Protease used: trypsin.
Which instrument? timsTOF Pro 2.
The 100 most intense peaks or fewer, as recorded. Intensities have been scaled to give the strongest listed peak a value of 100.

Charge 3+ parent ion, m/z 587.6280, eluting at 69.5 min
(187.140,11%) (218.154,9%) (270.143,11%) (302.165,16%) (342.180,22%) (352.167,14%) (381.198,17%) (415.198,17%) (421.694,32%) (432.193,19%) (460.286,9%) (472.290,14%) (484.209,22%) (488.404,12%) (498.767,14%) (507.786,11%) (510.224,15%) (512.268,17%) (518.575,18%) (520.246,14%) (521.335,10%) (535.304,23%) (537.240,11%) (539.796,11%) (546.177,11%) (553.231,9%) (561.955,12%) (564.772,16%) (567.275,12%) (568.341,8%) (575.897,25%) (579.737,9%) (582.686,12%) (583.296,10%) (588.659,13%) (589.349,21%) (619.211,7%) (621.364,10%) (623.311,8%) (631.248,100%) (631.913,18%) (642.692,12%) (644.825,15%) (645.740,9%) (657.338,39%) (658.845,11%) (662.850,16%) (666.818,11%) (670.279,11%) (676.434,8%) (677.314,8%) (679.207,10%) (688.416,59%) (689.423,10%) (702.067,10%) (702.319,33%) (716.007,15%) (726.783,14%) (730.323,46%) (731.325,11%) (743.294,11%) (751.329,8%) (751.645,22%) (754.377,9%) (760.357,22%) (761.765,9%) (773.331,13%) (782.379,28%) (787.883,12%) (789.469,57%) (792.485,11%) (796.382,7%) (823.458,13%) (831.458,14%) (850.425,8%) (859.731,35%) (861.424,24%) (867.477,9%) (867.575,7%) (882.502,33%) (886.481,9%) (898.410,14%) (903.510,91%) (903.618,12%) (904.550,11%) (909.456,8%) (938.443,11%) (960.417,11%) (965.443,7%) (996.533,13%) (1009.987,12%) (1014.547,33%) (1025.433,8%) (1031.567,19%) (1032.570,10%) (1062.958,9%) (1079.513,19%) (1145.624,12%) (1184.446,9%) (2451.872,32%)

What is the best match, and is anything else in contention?
* RDPDM[Oxidation]VQNTVSELIK, 98%

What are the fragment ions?
187.140 y3++; 352.167 b3-NH3; 484.209 b4; 507.786 y9-NH3++; 537.240 b9++; 589.349 y5; 631.248 b5; 688.416 y6; 689.423 y6 M+1; 702.319 a6; 730.323 b6; 731.325 b6 M+1; 789.469 y7; 886.481 y8-NH3; 903.510 y8; 1014.547 y9-NH3; 1031.567 y9; 1032.570 y9 M+1

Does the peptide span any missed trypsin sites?
missed=1; after R1.

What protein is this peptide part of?
2,4-dienoyl-CoA reductase [(3E)-enoyl-CoA-producing], mitochondrial (DECR1, Q16698), residues 119 to 133.

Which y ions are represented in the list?
y3, y5, y6, y7, y8 and y9.